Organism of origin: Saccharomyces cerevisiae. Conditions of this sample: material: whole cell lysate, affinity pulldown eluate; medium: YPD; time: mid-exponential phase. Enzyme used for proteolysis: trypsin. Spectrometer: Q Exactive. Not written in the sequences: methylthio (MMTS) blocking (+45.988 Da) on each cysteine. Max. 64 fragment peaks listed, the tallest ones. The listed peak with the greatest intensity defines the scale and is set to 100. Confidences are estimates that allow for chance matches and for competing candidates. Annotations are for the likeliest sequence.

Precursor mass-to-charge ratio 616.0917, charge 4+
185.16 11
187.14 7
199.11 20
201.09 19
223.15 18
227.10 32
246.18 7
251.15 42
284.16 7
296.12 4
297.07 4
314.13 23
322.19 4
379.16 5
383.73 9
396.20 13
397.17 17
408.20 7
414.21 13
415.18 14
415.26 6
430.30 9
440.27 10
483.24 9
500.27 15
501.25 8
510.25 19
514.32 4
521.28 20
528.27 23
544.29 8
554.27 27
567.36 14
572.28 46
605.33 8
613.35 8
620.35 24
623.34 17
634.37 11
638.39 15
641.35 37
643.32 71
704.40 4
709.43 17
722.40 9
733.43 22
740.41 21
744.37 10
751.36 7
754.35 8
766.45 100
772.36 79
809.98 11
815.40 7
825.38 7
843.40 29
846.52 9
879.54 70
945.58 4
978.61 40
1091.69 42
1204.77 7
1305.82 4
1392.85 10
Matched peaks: 246.18: y(2) +VK, 430.30: y(4) +AL, 567.36: y(5) +H, 638.39: y(6) +A, 709.43: y(7) +A, 766.45: y(8) +G, 383.73: y(8)^2, 879.54: y(9) +I, 440.27: y(9)^2, 978.61: y(10) +V, 1091.69: y(11) +L, 1204.77: y(12) +I, 1305.82: y(13) +T, 1392.85: y(14) +S, 809.98: y(16)^2 +PE, 251.15: b(2) +HL, 414.21: b(3) +Y, 501.25: b(4) +S, 572.28: b(5) +A, 643.32: b(6) +A, 772.36: b(7) +E, 843.40: b(8) +A, 396.20: b(3)-18, 483.24: b(4)-18, 554.27: b(5)-18, 754.35: b(7)-18, 825.38: b(8)-18, 223.15: a(2), 544.29: a(5), 744.37: a(7), 815.40: a(8), 199.11: PE-28 internal, 201.09: AE internal, 227.10: PE internal, 296.12: PES-18 internal, 314.13: PES internal, 322.19: HAL internal, 528.27: PESTI internal, 641.35: PESTIL internal
Hits: {"HLYSAAEAPESTILVIGAAHALVK": "high"}
Modifications: none | Elemental formula: C112H181N29O33 | Calculated mass: 2460.3377 Da | Precursor mass error: +0.0 ppm | Intensity explained: 77% | Protein match: Endoplasmic reticulum transmembrane helix translocase (SPF1, P39986) | Location: 514-537 | Taxon: Saccharomyces cerevisiae | Precursor neutral mass: 2460.338 Da | Residues whose order the peaks leave open: H1-L2, P9-E10, A21-L22, V23-K24